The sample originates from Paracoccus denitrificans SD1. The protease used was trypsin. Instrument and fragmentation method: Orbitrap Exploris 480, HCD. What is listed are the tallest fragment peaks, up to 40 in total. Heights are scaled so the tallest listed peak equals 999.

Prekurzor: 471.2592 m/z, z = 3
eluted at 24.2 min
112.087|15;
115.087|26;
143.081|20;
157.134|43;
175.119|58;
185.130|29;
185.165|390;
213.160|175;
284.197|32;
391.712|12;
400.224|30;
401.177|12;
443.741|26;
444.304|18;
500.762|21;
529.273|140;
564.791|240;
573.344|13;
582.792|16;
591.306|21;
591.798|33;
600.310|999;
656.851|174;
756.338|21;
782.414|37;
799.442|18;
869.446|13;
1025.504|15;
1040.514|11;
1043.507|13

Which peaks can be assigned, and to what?
y1 (175.119); y3 (444.304); y4 (573.344); y6 (799.442); y6^2+ (400.224); y7^2+ (443.741); y8^2+ (500.762); y9^2+ (529.273); y10^2+ (564.791); y11^2+ (600.310); y12^2+ (656.851); b2 (213.160); b3 (284.197); y6-17 (782.414); y6-17^2+ (391.712); y7-17 (869.446); y9-17 (1040.514); y11-18^2+ (591.306); y11-17^2+ (591.798); a2 (185.165); int(AA-28) (115.087); int(AA) (143.081); int(LA-28) (157.134); int(LA) (185.130); imm R-17 (112.087)

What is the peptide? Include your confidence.
VLAAGNSPEELRR
Confidence: 99%

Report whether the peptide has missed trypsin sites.
Yes, 1; the enzyme did not cut after R12.

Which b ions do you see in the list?
b2 and b3.

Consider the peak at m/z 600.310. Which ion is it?
At m/z 600.310: y11^2+, corresponding to the last 11 residues (AAGNSPEELRR), charge 2+.